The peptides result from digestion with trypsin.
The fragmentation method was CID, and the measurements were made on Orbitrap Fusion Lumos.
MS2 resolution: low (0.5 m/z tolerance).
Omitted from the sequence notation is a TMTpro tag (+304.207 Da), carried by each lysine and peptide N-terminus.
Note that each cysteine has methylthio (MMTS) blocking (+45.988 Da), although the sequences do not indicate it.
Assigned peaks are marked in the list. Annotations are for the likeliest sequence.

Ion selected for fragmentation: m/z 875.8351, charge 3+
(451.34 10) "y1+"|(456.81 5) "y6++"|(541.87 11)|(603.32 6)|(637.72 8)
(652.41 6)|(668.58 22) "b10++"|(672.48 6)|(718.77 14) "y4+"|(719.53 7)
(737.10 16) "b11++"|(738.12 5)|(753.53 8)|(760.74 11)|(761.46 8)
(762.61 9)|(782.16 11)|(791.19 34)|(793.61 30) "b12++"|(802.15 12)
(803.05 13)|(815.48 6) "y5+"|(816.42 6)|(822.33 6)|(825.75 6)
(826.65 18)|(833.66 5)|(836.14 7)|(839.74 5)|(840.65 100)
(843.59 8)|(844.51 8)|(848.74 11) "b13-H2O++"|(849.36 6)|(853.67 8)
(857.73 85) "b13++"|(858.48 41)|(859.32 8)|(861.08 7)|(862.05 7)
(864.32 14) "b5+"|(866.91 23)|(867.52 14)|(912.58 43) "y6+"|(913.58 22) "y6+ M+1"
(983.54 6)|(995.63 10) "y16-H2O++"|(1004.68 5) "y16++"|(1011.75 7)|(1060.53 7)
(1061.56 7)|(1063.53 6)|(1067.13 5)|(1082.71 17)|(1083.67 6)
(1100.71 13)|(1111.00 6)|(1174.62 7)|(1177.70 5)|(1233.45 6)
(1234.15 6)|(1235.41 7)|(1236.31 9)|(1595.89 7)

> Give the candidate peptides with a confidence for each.
TPDVFSSSPLHLQPPPLGK, secure, 99%

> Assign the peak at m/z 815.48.
m/z 815.48: y5+, the last 5 residues (PPLGK), charge 1+.

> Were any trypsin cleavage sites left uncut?
Zero missed sites.

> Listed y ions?
y1, y4, y5, y6 and y16.

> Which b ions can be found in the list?
b5, b10, b11, b12 and b13.